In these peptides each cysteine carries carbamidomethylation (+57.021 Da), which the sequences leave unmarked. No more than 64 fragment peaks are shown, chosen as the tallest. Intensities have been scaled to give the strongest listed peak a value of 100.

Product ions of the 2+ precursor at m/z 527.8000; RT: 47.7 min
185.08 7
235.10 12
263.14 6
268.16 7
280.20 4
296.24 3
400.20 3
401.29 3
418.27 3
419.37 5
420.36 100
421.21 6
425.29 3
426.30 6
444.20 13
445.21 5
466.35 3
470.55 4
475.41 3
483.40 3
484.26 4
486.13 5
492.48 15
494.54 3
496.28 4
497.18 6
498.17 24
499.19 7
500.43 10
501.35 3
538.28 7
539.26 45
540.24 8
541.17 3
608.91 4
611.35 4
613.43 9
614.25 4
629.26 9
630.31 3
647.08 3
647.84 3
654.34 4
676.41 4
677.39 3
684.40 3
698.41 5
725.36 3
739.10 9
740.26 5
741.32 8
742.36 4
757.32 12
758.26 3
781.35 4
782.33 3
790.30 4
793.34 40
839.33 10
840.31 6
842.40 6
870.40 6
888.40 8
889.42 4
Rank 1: R[Label:13C(6)15N(4)]FSDIQIR[Label:13C(6)15N(4)] (very strong)
Modifications: a heavy SILAC label on R1 and a heavy SILAC label on R8
Mass error: +1.9 ppm
Protein: C-1-tetrahydrofolate synthase, cytoplasmic (MTHFD1, P11586)
Position in protein: 488-495
Taxon: Homo sapiens
Observed mass: 1053.585 Da
Labelled peaks: 539.26 y4 | 498.17 b4-18 | 757.32 b6 | 629.26 b5 | 888.40 y7 | 540.24 y4 isotope | 741.32 y6 | 185.08 y1 | 842.40 a7 | 426.30 y3 | 280.20 y2-18 | 742.36 y6 isotope | 611.35 b5-18 | 889.42 y7 isotope | 654.34 y5 | 758.26 b6 isotope | 630.31 b5 isotope

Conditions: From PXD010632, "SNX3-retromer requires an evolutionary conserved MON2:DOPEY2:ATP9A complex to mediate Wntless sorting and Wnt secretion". Sample from Homo sapiens. Recorded for this sample: strain: RPE-1; material: cell lysate; extract: GFP nanotrap immunoprecipitation; silac channels: GFP (light), GFP-SNX3 (medium), GFP-SNX12 (heavy). Enzymatic digestion was performed using trypsin. Fragmentation was carried out by CID, with LTQ Orbitrap Velos as the instrument. MS2 resolution: low (0.5 m/z tolerance).